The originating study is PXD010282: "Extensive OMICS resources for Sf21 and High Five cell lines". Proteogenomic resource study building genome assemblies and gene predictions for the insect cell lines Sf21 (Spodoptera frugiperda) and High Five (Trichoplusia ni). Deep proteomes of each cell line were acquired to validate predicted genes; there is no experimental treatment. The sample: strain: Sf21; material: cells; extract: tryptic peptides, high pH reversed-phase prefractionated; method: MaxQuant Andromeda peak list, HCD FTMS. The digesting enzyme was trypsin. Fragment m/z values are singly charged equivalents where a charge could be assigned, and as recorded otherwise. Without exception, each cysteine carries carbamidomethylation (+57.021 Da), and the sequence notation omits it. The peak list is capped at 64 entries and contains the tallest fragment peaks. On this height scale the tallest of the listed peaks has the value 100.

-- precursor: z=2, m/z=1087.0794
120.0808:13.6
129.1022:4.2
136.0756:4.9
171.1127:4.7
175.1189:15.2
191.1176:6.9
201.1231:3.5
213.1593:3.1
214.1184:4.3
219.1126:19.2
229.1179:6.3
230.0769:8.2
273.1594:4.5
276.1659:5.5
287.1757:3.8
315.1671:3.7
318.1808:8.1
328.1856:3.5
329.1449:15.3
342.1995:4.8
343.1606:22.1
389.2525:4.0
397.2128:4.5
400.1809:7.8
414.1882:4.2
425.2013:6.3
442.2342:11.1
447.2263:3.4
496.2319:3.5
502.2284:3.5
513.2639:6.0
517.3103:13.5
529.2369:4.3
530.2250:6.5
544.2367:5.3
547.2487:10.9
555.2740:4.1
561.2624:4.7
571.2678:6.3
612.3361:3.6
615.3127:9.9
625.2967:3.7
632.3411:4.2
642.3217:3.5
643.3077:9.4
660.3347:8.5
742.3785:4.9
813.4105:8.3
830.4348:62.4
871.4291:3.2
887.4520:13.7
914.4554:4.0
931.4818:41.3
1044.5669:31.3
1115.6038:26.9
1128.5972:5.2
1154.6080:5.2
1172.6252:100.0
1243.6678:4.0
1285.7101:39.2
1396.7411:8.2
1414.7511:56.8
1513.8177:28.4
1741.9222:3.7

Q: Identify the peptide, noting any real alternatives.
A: FAVNDLVELGALTPSEQLTR - firm

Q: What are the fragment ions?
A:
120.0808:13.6 [immonium F]
129.1022:4.2 [?]
136.0756:4.9 [?]
171.1127:4.7 [int(AV)]
175.1189:15.2 [y1]
191.1176:6.9 [a2]
201.1231:3.5 [int(DL-CO)]
213.1593:3.1 [int(LV)]
214.1184:4.3 [int(VN)]
219.1126:19.2 [b2]
229.1179:6.3 [int(DL)]
230.0769:8.2 [int(ND)]
273.1594:4.5 [?]
276.1659:5.5 [y2]
287.1757:3.8 [?]
315.1671:3.7 [?]
318.1808:8.1 [b3]
328.1856:3.5 [int(DLV)]
329.1449:15.3 [int(VND)]
342.1995:4.8 [int(LVE)]
343.1606:22.1 [int(NDL)]
389.2525:4.0 [y3]
397.2128:4.5 [?]
400.1809:7.8 [int(AVND)]
414.1882:4.2 [?]
425.2013:6.3 [?]
442.2342:11.1 [?]
447.2263:3.4 [?]
496.2319:3.5 [?]
502.2284:3.5 [?]
513.2639:6.0 [?]
517.3103:13.5 [y4]
529.2369:4.3 [b5-H2O]
530.2250:6.5 [b5-NH3]
544.2367:5.3 [?]
547.2487:10.9 [b5]
555.2740:4.1 [int(PSEQL)]
561.2624:4.7 [?]
571.2678:6.3 [?]
612.3361:3.6 [?]
615.3127:9.9 [?]
625.2967:3.7 [?]
632.3411:4.2 [a6]
642.3217:3.5 [b6-H2O]
643.3077:9.4 [b6-NH3]
660.3347:8.5 [b6]
742.3785:4.9 [b7-NH3]
813.4105:8.3 [y7-NH3]
830.4348:62.4 [y7]
871.4291:3.2 [?]
887.4520:13.7 [?]
914.4554:4.0 [y8-NH3]
931.4818:41.3 [y8]
1044.5669:31.3 [y9]
1115.6038:26.9 [y10]
1128.5972:5.2 [?]
1154.6080:5.2 [y11-H2O]
1172.6252:100.0 [y11]
1243.6678:4.0 [?]
1285.7101:39.2 [y12]
1396.7411:8.2 [y13-H2O]
1414.7511:56.8 [y13]
1513.8177:28.4 [y14]
1741.9222:3.7 [y16]

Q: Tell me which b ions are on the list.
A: b2, b3, b5 and b6.

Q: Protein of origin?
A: ATP-dependent RNA helicase DHX30-like (LOC118279161, A0A9R0DI15, Spodoptera frugiperda), residues 728 to 747; number of other genes with the same peptide: 2.

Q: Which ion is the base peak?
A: The annotation at m/z 1172.6252 is y11, which stands for the last 11 residues (GALTPSEQLTR), charge 1+.